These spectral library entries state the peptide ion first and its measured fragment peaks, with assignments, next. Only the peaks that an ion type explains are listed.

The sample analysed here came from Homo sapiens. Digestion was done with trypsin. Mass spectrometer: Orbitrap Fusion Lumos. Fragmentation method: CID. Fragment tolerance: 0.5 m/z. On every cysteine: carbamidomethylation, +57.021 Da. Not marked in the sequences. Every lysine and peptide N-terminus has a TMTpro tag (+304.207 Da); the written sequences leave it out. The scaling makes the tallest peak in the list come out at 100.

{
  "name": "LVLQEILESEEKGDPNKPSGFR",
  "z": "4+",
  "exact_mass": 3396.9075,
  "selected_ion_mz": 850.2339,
  "MZ": [390.2,418.3,517.4,563.1,604.0,689.9,719.4,887.4,1078.6,1096.9,1199.8,1206.7,1207.8],
  "I": [4,19,2,3,100,4,17,4,3,86,4,3,2],
  "label": ["a1+","b1+","b2+","y5+","y8++","y10++","y14+++","b5+","y14++","b14++","y16++","y8+","y8+ isotope"]
}
Estimated confidence: firm

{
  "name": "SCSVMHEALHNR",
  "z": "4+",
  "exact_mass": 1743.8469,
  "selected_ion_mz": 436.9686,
  "MZ": [175.0,289.2,292.9,392.2,398.5,426.1,504.3,539.1,552.2,553.1,553.8,597.4,603.7,610.2,621.2,622.1,639.2,640.2,660.4,738.3,739.3,740.4,869.3],
  "I": [2,8,8,8,12,15,100,4,8,3,27,34,15,7,11,3,15,5,11,9,10,2,2],
  "label": ["y1+","y2+","y7+++","b1+","y10+++","y3+","y8++","y4+","b2+","b2+ isotope","y9++","y10++","b8++","y5+","b3-H2O+","b3-H2O+ isotope","b3+","b3+ isotope","b9++","b4+","y6+","y6+ isotope","b5+"]
}
Estimated confidence: firm

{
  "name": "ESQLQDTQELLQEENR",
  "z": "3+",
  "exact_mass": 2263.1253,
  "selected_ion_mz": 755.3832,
  "MZ": [289.1,418.2,419.1,434.3,451.2,547.2,548.3,553.9,617.9,649.3,658.2,659.1,673.5,675.2,676.3,682.6,729.8,739.0,762.3,763.3,788.3,789.3,795.6,859.4,884.4,890.4,891.4,901.3,902.4,924.2,1005.4,1030.4,1031.5,1106.4,1476.7,1477.6,1589.7],
  "I": [7,10,2,6,3,30,6,20,8,9,7,3,10,32,9,100,12,75,6,2,21,7,63,5,3,9,3,10,5,28,4,5,4,6,3,2,3],
  "label": ["y2+","y3+","y3+ isotope","b1+","y7++","y4+","y4+ isotope","b7++","b8++","b3+","y5-NH3+","y5-NH3+ isotope","b9-H2O++","y5+","y5+ isotope","b9++","b10-H2O++","b10++","b4+","b4+ isotope","y6+","y6+ isotope","b11++","b12++","y7-NH3+","b5+","b5+ isotope","y7+","y7+ isotope","b13++","b6+","y8+","y8+ isotope","b7+","b10+","b10+ isotope","b11+"]
}
Estimated confidence: firm